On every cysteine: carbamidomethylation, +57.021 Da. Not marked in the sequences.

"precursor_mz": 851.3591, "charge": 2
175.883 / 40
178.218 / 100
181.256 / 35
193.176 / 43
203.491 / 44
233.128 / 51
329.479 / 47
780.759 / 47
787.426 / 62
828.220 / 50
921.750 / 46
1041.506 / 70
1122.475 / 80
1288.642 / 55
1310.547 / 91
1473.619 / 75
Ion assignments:
1122.475,y(10)
1310.547,y(12)
1473.619,y(13)
Leading candidate: MPYSTSGNQICCAGR
Posterior probability: 60%
Alternatives: none of these, 40%
Neutral mass: 1700.704 Da

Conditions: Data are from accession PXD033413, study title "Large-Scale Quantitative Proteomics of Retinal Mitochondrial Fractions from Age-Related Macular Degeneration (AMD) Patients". organism=Homo sapiens. Conditions of this sample: material: retinal pigment epithelium, organelle-enriched fraction; clinical group: early AMD (Minnesota Grading System stage 2). Protease: trypsin. Acquisition instrument: Orbitrap Fusion Lumos.